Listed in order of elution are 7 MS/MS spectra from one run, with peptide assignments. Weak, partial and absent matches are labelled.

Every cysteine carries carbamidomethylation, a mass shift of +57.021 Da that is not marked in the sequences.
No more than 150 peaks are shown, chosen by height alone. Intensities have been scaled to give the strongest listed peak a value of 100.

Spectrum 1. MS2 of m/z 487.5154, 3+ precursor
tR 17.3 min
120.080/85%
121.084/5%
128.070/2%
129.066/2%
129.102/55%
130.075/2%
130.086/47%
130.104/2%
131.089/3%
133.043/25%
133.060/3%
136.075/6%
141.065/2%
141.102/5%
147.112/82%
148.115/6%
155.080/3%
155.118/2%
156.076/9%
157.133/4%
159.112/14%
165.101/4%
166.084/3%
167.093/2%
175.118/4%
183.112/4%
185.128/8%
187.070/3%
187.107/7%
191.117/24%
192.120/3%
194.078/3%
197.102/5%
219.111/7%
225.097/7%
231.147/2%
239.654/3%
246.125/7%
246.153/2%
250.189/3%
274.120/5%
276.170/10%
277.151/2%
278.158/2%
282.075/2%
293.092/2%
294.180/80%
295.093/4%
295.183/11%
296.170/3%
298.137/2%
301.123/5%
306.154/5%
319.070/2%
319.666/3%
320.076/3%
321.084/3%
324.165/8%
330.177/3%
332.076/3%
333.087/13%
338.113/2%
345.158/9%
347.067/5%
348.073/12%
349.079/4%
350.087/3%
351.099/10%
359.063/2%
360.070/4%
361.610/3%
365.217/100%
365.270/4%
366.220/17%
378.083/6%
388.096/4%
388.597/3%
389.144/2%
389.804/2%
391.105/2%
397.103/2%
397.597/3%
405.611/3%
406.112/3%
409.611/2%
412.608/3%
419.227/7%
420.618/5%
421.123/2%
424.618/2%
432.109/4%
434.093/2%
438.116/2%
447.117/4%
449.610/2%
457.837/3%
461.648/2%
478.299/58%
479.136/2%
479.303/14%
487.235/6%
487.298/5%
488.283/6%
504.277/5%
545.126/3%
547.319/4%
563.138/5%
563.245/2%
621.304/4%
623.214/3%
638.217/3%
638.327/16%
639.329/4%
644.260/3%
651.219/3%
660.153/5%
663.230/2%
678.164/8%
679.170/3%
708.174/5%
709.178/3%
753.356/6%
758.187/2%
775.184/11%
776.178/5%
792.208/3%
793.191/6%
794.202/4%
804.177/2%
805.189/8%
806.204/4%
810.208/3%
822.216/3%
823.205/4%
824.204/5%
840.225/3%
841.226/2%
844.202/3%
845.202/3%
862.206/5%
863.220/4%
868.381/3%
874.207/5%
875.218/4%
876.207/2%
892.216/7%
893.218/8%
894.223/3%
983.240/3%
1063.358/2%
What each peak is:
mz,ion
365.217,y3
120.080,imm F
147.112,y1
294.180,y2
478.299,y4
129.102,y1-18
130.086,y1-17
133.043,imm C(cam)
191.117,internal AF-28
366.220,y3 13C
638.327,y5
159.112,a2
479.303,y4 13C
295.183,y2 13C
276.170,y2-18
345.158,internal CLA
805.189,b7-18
185.128,internal LA
324.165,b3
246.125,internal CL-28
225.097,internal SH
219.111,internal AF
187.107,b2
753.356,y6
148.115,y1 13C
274.120,internal CL
121.084,imm F 13C
708.174,b6
197.102,internal SH-28
306.154,b3-18
824.204,b7 13C
823.205,b7
183.112,y3(2+)
639.329,y5 13C
157.133,internal LA-28
621.304,y5-17
319.666,y5(2+)
868.381,y7
296.170,a3
983.240,b8
192.120,internal AF-28 13C
131.089,y1-17 13C
709.178,b6 13C
239.654,y4(2+)
277.151,y2-17
130.104,y1-18 13C
389.144,internal DCL
Top candidate: VSHSEDDCLAFK + an iron(III) ion in place of three protons (+52.911 Da) (site open)
Assignment confidence: 0.90
Protein match: Complement C3 (C3, P01024)

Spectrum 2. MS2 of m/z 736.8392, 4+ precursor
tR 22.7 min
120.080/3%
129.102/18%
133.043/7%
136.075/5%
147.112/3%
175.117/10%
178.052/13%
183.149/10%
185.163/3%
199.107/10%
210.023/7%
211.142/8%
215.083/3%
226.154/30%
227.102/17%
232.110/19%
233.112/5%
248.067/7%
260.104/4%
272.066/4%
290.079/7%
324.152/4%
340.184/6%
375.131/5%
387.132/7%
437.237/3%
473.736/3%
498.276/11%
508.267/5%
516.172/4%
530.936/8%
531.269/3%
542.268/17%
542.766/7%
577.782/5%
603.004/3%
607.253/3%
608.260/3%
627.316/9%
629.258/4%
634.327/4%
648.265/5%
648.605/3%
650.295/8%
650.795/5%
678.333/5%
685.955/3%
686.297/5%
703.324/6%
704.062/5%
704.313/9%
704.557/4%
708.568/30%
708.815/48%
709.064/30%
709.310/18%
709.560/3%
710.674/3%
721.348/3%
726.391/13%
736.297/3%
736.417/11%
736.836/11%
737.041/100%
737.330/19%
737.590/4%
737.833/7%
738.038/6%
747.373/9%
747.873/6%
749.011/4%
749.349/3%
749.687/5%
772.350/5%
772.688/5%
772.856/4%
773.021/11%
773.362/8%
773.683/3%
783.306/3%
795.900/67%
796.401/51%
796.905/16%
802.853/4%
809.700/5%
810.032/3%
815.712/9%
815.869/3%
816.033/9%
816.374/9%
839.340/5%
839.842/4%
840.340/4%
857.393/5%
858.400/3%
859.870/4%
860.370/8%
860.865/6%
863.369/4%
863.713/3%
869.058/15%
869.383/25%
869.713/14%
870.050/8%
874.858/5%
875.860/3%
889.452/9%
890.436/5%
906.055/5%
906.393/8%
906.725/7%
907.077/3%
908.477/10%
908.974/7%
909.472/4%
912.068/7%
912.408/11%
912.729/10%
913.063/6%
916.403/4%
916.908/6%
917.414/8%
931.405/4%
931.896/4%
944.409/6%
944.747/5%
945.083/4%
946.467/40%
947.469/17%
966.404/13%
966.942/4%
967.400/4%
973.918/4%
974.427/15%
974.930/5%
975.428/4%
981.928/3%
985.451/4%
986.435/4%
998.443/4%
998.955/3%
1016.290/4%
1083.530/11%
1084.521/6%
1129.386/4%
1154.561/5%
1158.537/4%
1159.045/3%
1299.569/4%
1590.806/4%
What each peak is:
mz,ion
795.900,y14(2+)
796.401,y14(2+) 13C
708.815,y25(4+) 13C
946.467,y8
709.064,y25(4+) 13C2
708.568,y25(4+)
709.310,y25(4+) 13C3
947.469,y8 13C
542.268,y9(2+)
796.905,y14(2+) 13C2
869.058,y23(3+)
726.391,y6
912.408,y24(3+) 13C
498.276,y4
1083.530,y9
736.836,parent(4+)
183.149,a2
908.477,y16(2+)
175.117,y1
747.373,y13(2+)
889.452,y7
815.712,y22(3+)
627.316,y5
211.142,b2
530.936,y14(3+)
912.068,y24(3+)
387.132,internal PEC
133.043,imm C(cam)
908.974,y16(2+) 13C
542.766,y9(2+) 13C
340.184,b3
944.409,y25(3+)
747.873,y13(2+) 13C
839.340,b15(2+)
944.747,y25(3+) 13C
577.782,y10(2+)
1154.561,y10
749.687,y20(3+) 13C2
678.333,y18(3+)
136.075,imm Y
1129.386,b10
516.172,internal PECE
840.340,b15(2+) 13C2
931.405,b17(2+)
324.152,internal PPE
629.258,b5
1158.537,y21(2+)
909.472,y16(2+) 13C2
634.327,y11(2+)
945.083,y25(3+) 13C2
1590.806,y14
839.842,b15(2+) 13C
749.011,y20(3+)
531.269,y14(3+) 13C
1159.045,y21(2+) 13C
473.736,y8(2+)
749.349,y20(3+) 13C
685.955,b19(3+)
437.237,internal PPEI
Top candidate: LPECEAD(-h2o)DGCPKPPEIAHGYVEHSVR
Assignment confidence: 0.45
Competing matches: LPECEADD(-h2o)GCPKPPEIAHGYVEHSVR - 0.45; something else - 0.10
The doubt is over which residue is modified.
Protein match: Haptoglobin (HP, P00738)

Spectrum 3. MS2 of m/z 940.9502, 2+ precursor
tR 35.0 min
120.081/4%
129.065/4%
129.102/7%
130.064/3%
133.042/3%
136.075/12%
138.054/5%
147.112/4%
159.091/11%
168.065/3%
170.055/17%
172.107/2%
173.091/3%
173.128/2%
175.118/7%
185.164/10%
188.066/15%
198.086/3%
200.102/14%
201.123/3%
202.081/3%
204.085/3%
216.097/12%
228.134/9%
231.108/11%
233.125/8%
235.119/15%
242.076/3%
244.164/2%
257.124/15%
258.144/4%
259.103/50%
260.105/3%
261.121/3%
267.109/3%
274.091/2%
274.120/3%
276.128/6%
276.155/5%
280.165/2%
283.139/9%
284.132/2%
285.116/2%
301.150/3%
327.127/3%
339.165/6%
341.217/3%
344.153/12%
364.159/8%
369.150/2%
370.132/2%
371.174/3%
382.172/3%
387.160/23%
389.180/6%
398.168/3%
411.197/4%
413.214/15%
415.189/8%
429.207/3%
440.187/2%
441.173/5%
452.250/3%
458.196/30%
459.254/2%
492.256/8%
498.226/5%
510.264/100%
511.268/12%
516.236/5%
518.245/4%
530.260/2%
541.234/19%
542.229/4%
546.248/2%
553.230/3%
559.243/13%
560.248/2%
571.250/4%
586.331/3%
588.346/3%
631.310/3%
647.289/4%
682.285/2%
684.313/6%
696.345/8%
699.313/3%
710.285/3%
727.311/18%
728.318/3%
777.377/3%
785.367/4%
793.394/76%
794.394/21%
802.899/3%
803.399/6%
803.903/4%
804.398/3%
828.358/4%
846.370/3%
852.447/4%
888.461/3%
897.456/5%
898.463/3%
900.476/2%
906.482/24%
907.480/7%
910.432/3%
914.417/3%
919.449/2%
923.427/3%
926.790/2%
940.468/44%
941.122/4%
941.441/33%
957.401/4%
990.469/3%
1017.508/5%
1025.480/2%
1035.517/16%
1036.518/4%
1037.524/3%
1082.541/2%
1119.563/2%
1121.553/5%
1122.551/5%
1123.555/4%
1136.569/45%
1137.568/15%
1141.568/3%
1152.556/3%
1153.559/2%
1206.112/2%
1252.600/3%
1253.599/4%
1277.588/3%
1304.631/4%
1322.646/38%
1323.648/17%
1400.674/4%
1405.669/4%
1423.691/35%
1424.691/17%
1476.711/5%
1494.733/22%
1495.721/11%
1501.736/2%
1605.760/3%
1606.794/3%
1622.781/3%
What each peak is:
mz,ion
510.264,y4
793.394,y6
259.103,b3
1136.569,y9
1322.646,y10
1423.691,y11
458.196,b5
906.482,y7
387.160,b4
1494.733,y12
794.394,y6 13C
541.234,b6-18
727.311,b7-18
170.055,b2-18
1323.648,y10 13C
1424.691,y11 13C
1035.517,y8
188.066,b2
257.124,internal GAQ
1137.568,y9 13C
413.214,y3
235.119,internal PH
200.102,internal AQ
559.243,b6
511.268,y4 13C
159.091,imm W
231.108,a3
283.139,internal QAT-18
364.159,internal PHE
492.256,y4-18
696.345,y5
129.102,y1-18
907.480,y7 13C
803.399,y13-18(2+) 13C
389.180,internal TWT
441.173,b5-17
276.155,y2
1017.508,y8-18
1476.711,y12-18
647.289,internal PWPHE
258.144,y2-18
828.358,b8-18
1304.631,y10-18
518.245,internal PWPH
803.903,y13-18(2+) 13C2
147.112,y1
129.065,internal GA
957.401,b9-18
1405.669,y11-18
1036.518,y8 13C
802.899,y13-18(2+)
301.150,internal QAT
260.105,b3 13C
888.461,y7-18
1622.781,y13
846.370,b8
804.398,y13-18(2+) 13C3
173.091,internal AT
728.318,b7-18 13C
267.109,internal HE
1037.524,y8 13C2
370.132,b4-17
560.248,b6 13C
172.107,internal AQ-28
440.187,b5-18
530.260,internal WTEL
369.150,b4-18
Top candidate: (carb)-SGAQATWTELPWPHEK
Assignment confidence: 0.90
Share of listed intensity explained: 69%
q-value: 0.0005
Protein match: Hemopexin (HPX, P02790)

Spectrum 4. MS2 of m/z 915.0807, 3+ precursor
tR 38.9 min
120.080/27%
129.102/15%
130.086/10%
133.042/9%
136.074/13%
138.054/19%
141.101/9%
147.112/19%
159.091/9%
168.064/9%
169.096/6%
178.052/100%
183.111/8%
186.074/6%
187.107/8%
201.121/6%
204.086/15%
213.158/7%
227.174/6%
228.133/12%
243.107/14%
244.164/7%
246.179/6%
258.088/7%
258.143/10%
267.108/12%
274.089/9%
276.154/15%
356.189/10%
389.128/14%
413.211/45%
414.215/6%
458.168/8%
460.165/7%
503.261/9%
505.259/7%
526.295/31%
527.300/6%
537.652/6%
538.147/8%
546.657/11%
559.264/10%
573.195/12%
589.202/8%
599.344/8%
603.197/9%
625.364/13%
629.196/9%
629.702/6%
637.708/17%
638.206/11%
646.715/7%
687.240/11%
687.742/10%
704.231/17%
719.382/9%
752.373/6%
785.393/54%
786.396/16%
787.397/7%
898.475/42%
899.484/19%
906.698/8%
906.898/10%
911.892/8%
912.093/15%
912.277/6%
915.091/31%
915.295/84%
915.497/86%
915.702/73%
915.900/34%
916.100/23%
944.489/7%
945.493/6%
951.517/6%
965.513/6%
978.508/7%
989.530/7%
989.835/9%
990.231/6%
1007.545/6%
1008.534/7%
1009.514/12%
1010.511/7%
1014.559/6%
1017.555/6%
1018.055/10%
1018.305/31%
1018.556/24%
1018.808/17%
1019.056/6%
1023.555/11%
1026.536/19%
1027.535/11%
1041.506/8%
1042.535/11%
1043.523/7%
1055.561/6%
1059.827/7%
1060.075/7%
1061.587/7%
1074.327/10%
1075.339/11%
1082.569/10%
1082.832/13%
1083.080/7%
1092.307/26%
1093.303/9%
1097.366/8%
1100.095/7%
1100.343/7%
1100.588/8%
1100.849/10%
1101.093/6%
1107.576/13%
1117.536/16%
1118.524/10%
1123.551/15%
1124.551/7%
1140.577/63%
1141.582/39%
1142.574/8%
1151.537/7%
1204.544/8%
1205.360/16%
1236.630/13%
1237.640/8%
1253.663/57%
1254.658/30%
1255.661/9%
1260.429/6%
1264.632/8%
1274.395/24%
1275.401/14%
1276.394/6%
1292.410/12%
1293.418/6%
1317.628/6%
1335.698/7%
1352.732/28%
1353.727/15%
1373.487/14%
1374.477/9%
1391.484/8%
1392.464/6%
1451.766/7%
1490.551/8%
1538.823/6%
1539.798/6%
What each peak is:
mz,ion
1140.577,y9
1253.663,y10
785.393,y6
413.211,y3
898.475,y7
1141.582,y9 13C
526.295,y4
1254.658,y10 13C
1352.732,y11
1092.307,b8
1274.395,b10-18
899.484,y7 13C
147.112,y1
1026.536,y8
637.708,b10-18(2+)
786.396,y6 13C
1123.551,y9-17
129.102,y1-18
1353.727,y11 13C
276.154,y2
1373.487,b11-18
1275.401,b10-18 13C
243.107,internal NQ
625.364,y5
1236.630,y10-17
136.074,imm Y
1292.410,b10
1009.514,y8-17
228.133,internal LN
267.108,internal HE
546.657,b8(2+)
638.206,b10-18(2+) 13C
1027.535,y8 13C
687.240,b11-18(2+)
130.086,y1-17
258.143,y2-18
687.742,b11-18(2+) 13C
356.189,internal LNQ
133.042,imm C(cam)
1093.303,b8 13C
1255.661,y10 13C2
603.197,b9(2+)
1391.484,b11
1237.640,y10-17 13C
1490.551,b12
183.111,internal LS-18
538.147,b8-17(2+)
187.107,internal SV
646.715,b10(2+)
1008.534,y8-18
787.397,y6 13C2
1335.698,y11-17
213.158,internal VL
505.259,y8-17(2+)
1124.551,y9-17 13C
258.088,internal PC
1010.511,y8-17 13C
201.121,internal LS
169.096,internal SV-18
1293.418,b10 13C
414.215,y3 13C
527.300,y4 13C
1538.823,y13
537.652,b8-18(2+)
965.513,y16(2+)
1276.394,b10-18 13C2
Top candidate: RM(ox)PCAEDYLSVVLNQLCVLHEK, carrying an iron(III) ion in place of three protons (+52.911 Da) at an undetermined site
Assignment confidence: 0.80
Competing matches: RMP(ox)CAEDYLSVVLNQLCVLHEK with an iron(III) ion in place of three protons (+52.911 Da); the site is not settled - 0.10
The doubt is over which residue is modified.
Protein match: Albumin (ALB, P02768)

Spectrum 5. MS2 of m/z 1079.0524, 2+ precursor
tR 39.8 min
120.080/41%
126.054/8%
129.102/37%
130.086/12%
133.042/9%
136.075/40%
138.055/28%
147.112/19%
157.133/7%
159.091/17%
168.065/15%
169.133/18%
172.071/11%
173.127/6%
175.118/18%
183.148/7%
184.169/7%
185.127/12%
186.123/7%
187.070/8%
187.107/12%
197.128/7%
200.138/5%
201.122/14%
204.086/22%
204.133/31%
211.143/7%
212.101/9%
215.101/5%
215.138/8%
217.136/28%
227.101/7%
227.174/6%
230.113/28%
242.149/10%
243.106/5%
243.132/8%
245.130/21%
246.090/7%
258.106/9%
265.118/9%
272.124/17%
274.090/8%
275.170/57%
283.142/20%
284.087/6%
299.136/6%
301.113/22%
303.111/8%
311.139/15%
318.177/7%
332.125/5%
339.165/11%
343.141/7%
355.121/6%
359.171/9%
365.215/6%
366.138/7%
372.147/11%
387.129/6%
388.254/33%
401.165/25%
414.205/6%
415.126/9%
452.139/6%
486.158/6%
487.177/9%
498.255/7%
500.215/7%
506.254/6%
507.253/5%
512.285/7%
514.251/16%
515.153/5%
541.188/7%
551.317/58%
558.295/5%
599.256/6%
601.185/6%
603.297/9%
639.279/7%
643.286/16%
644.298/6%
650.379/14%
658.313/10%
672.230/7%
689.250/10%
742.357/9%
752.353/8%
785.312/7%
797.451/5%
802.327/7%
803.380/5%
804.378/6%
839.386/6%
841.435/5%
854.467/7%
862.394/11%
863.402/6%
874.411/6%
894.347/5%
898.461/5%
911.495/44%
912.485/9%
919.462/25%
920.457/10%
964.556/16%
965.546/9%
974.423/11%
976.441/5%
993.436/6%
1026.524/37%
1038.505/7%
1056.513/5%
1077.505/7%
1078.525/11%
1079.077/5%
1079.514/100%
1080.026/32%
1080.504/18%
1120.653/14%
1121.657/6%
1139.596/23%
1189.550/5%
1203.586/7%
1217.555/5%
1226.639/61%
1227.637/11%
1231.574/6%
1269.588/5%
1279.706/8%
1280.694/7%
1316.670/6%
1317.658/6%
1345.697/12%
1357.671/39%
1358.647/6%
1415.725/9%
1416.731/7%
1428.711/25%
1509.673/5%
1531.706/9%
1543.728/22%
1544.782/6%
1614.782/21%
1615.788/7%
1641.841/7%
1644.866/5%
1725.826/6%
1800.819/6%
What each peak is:
mz,ion
120.080,imm F
136.075,imm Y
129.102,y1-18
204.133,y2
401.165,b3
919.462,y8
147.112,y1
272.124,b2
514.251,b4
643.286,b5
187.107,y2-17
130.086,y1-17
920.457,y8 13C
742.357,b6
1415.725,y12
186.123,y2-18
1203.586,y10
1416.731,y12 13C
318.177,y3
1317.658,b11-18
1316.670,y11
1056.513,y9
841.435,b7
Top candidate: (carb)-DLEIEVVLFHPNYNINGK
Assignment confidence: 0.90
Share of listed intensity explained: 19%
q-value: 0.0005
Protein match: Complement factor B (CFB, P00751)

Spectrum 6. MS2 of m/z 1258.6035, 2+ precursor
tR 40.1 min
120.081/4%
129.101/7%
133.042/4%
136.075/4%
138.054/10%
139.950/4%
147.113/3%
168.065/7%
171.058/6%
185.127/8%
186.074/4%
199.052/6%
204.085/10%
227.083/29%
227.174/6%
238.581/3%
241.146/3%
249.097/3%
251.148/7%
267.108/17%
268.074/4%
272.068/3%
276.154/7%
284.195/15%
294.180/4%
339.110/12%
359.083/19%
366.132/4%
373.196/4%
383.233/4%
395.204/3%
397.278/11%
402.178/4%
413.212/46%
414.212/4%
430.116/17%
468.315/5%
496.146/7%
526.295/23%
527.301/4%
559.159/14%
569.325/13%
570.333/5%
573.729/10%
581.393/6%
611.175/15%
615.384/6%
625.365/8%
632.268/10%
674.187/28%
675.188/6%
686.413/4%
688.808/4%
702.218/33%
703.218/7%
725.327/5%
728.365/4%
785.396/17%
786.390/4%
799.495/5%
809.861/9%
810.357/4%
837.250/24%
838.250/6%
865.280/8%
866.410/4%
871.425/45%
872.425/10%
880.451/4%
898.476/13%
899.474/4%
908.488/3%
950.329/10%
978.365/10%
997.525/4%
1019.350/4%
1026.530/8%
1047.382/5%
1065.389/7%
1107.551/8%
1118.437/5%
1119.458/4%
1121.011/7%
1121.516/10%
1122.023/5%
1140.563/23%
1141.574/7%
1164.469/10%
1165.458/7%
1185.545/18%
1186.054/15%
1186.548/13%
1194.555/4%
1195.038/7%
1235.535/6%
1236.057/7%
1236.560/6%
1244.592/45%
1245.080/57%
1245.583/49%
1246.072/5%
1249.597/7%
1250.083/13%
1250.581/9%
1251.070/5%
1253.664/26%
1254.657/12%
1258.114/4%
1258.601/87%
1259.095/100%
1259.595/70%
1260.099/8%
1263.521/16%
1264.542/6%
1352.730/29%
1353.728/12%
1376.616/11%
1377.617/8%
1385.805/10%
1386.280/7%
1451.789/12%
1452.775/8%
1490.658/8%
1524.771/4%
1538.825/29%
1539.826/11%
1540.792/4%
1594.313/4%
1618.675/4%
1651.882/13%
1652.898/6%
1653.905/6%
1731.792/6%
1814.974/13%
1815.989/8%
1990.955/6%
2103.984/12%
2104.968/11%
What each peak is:
mz,ion
1259.095,parent(2+) 13C
1258.601,parent(2+)
1259.595,parent(2+) 13C2
413.212,y3
702.218,b6
1352.730,y11
1538.825,y13
227.083,b2-18
1253.664,y10
526.295,y4
1185.545,b20(2+)
785.396,y6
267.108,internal HE
1263.521,b11
1186.054,b20(2+) 13C
898.476,y7
1186.548,b20(2+) 13C2
1814.974,y15
1250.083,parent-17(2+)
1451.789,y12
2103.984,b18
1353.728,y11 13C
1254.657,y10 13C
1539.826,y13 13C
1376.616,b12
1164.469,b10
978.365,b8
1121.516,b19(2+) 13C
1250.581,parent-17(2+) 13C
625.365,y5
1377.617,b12 13C
865.280,b7
1260.099,parent(2+) 13C3
1815.989,y15 13C
1490.658,b13
1026.530,y8
276.154,y2
129.101,y1-18
251.148,internal LH
703.218,b6 13C
1249.597,parent-18(2+)
1121.011,b19(2+)
1065.389,b9
1731.792,b15
1235.535,a11
1122.023,b19(2+) 13C2
1047.382,b9-18
402.178,internal QLC
414.212,y3 13C
527.301,y4 13C
899.474,y7 13C
136.075,imm Y
133.042,imm C(cam)
395.204,y3-18
249.097,internal HE-18
147.113,y1
Top candidate: M(ox)PCAED(-h2o)YLSVVLNQLCVLHEK
Assignment confidence: 0.60
Competing matches: M(ox)PCAE(-h2o)DYLSVVLNQLCVLHEK - 0.15; PM(ox)CAE(-h2o)DYLSVVLNQLCVLHEK - 0.05; something else - 0.20

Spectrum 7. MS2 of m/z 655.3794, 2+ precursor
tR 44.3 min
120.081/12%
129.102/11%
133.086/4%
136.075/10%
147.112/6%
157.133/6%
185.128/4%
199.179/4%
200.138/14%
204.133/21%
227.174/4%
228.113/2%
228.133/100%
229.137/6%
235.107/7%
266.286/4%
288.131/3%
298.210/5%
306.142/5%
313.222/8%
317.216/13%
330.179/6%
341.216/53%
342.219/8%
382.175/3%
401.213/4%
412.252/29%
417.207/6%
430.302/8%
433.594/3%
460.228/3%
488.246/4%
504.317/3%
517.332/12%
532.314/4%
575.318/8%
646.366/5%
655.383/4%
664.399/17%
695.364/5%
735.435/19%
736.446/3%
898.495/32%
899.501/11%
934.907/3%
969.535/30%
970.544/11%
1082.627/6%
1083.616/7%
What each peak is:
mz,ion
228.133,b2
341.216,b3
898.495,y8
969.535,y9
412.252,b4
204.133,y2
735.435,y7
664.399,y6
200.138,a2
317.216,y3
517.332,y5
120.081,imm F
899.501,y8 13C
970.544,y9 13C
129.102,y1-18
136.075,imm Y
313.222,a3
342.219,b3 13C
575.318,b5
430.302,y4
235.107,internal AY
1082.627,y10
229.137,b2 13C
157.133,internal LA-28
147.112,y1
646.366,parent-18(2+)
306.142,internal AYA
298.210,internal LLA
199.179,internal LL-28
227.174,internal LL
185.128,internal LA
382.175,internal YAF
Top candidate: (carb)-ALLAYAFSLLGK
Assignment confidence: 0.90
Share of listed intensity explained: 88%
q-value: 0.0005
Protein match: Pregnancy zone protein (PZP, P20742)

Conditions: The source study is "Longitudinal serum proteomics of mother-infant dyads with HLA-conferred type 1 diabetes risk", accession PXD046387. Taxon: Homo sapiens. Serum diluted in 8 M urea, reduced (DTT), alkylated (IAA), trypsin digested, SepPak desalted; 500 ng on EASY-nLC 1200 with 40 cm C18 column, Q Exactive HF, data-dependent top-15 HCD. Conditions of this sample: material: serum; clinical group: HLA-conferred type 1 diabetes risk; time: time of delivery. Peptides were generated by digestion with trypsin. MS/MS on Q Exactive HF, fragmentation by HCD.